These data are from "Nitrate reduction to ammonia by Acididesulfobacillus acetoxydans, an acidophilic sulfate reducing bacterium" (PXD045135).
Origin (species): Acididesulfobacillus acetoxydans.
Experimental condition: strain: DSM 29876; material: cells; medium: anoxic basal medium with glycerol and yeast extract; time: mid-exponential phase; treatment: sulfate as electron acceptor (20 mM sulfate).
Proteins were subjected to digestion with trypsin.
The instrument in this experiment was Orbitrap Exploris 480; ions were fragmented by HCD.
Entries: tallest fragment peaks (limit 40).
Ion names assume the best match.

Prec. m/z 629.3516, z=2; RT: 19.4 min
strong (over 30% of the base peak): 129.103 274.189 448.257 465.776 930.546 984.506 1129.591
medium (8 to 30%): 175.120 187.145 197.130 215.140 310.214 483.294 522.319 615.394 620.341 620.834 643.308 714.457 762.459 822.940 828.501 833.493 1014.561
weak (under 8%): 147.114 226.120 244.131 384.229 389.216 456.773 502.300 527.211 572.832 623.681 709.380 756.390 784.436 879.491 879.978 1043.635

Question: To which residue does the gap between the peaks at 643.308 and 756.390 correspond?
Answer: That is a gap of 113.082, so it matches leucine or isoleucine (L/I) (residue mass 113.084).

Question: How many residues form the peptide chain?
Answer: It has 11 residues.

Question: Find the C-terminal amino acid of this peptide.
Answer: Arginine (R).

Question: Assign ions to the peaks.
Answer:
y1 +R	175.120
y2 +V	274.189
y3 +D	389.216
y4 +L	502.300
y6 +VL	714.457
y7 +N	828.501
y9 +GE	1014.561
y10 +D	1129.591
b2 +KD	244.131
b6	643.308
b7 +L	756.390
b9 +LD	984.506
b2-H2O	226.120
b5-NH3	527.211
precursor-H2O(2+)	620.341
precursor-NH3(2+)	620.834

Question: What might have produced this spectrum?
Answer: KDGENVLLDVR
P(correct): 99%
Alternative assignments: none close

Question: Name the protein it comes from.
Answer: ABC transporter (DEACI_2835, A0A8S0WGT0), residues 15 to 25.

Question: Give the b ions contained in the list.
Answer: b2, b6, b7 and b9.

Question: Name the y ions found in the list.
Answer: y1, y2, y3, y4, y6, y7, y9 and y10.